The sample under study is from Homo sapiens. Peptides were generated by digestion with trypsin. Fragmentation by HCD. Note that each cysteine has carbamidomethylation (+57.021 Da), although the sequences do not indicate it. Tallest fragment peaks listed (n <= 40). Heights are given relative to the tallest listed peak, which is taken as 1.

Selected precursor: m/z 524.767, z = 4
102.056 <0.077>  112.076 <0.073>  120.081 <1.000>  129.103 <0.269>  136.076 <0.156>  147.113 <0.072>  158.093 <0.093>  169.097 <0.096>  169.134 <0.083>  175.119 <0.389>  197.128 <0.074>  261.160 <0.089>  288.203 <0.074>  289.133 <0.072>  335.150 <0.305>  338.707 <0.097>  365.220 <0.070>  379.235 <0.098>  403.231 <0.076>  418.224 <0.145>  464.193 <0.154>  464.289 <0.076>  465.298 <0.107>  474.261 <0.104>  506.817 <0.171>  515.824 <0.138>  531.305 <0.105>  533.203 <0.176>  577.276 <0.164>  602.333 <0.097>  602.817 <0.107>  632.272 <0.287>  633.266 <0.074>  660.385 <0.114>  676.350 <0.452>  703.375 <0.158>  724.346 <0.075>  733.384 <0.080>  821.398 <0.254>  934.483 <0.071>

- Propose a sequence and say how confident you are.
  CKEDVIFNRIPFLECR (99%)

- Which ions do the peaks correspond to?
  y1 at 175.119, y2 at 335.150, y3 at 464.193, y4 at 577.276, y5 at 724.346, y6 at 821.398, y7 at 934.483, y9(2+) at 602.817, y10(2+) at 676.350, b2 at 289.133, b4 at 533.203, b5 at 632.272, y1-NH3 at 158.093, int. IF at 261.160, int. FNR at 418.224, int. IFNR at 531.305, imm. E at 102.056, imm. F at 120.081

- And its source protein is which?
  Sulfotransferase 1E1 (SULT1E1, P49888), residues 69 to 84.

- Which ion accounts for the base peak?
  It is imm. F at m/z 120.081: the immonium ion of phenylalanine.

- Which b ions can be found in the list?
  b2, b4 and b5.

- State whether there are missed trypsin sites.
  Missed after K2 and R9; count 2.